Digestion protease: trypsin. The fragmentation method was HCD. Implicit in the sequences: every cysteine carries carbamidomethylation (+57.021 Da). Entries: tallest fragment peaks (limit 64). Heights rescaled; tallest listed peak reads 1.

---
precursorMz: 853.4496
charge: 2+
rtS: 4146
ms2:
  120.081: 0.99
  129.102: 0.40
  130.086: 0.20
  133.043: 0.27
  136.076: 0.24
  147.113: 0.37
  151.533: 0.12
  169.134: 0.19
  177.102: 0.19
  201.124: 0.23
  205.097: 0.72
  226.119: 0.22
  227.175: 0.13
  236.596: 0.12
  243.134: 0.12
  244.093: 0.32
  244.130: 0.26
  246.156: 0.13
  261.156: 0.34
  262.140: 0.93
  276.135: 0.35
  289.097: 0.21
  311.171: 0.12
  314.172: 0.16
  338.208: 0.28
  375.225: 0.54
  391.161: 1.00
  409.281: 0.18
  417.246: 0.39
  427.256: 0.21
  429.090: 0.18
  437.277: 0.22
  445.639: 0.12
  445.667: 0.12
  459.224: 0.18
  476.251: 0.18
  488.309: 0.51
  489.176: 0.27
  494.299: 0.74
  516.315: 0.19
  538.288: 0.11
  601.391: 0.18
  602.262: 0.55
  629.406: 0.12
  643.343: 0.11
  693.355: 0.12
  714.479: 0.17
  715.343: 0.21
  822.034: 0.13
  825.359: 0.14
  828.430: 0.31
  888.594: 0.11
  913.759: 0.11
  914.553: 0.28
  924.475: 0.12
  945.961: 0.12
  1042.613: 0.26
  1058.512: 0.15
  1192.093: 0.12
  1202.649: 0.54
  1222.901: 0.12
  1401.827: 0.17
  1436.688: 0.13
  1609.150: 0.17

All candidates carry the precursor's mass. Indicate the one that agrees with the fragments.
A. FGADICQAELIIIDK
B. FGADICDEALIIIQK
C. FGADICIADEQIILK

Candidate A. For the b and y ions, the match counts are 12 for A, 6 for B and 6 for C.

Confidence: near certain, 99%
Interpreted peaks: 120.081 -> imm(F), 129.102 -> y1-H2O, 130.086 -> y1-NH3, 133.043 -> imm(C(cam)), 147.113 -> y1, 177.102 -> a2, 205.097 -> b2, 227.175 -> internal LI, 243.134 -> internal EL, 244.093 -> internal GAD, 244.130 -> y2-H2O, 262.140 -> y2, 276.135 -> b3, 289.097 -> internal CQ, 314.172 -> internal AEL, 375.225 -> y3, 391.161 -> b4, 427.256 -> internal AELI, 488.309 -> y4, 489.176 -> internal CQAE, 601.391 -> y5, 714.479 -> y6, 914.553 -> y8, 1042.613 -> y9, 1202.649 -> y10